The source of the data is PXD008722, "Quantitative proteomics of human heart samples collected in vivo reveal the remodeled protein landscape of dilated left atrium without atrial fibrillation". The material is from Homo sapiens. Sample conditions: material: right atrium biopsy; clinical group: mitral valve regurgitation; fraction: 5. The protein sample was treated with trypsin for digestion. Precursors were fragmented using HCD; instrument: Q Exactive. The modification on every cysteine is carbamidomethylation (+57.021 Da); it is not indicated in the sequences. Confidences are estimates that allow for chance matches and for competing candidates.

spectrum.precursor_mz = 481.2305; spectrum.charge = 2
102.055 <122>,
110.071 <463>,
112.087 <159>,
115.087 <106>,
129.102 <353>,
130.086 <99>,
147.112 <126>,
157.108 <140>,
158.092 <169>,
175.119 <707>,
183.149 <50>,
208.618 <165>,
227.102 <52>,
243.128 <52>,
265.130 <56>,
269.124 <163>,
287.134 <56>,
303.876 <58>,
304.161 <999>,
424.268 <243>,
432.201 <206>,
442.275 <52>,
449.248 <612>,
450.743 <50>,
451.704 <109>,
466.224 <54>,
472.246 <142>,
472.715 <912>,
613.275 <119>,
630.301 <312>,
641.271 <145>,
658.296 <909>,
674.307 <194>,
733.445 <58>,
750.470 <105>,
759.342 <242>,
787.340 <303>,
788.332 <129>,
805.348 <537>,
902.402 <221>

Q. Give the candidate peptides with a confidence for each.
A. RMGSPEER
Posterior probability: 0.99
Alternative assignments: none close

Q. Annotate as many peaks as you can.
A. y2 304.161; prec-NH3++ 472.715; b6 658.296; y1 175.119; y7 805.348; a6 630.301; b7 787.340; a7 759.342; b4 432.201; y6 674.307; y1-NH3 158.092; immonium R-NH3 112.087; b6-NH3 641.271; y1-H2O 157.108; immonium E 102.055; y2-NH3 287.134; b5++ 265.130; PE internal 227.102

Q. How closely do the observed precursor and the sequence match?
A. Compared with the calculated m/z (481.2296), the error amounts to +1.8 ppm.

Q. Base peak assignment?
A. m/z 304.161 is labelled y2, which refers to the last 2 residues (ER), charge 1+.

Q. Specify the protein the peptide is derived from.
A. Rab3 GTPase-activating protein catalytic subunit (RAB3GAP1, Q15042), residues 916 to 923.

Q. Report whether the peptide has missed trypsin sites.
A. 1 altogether: after R1.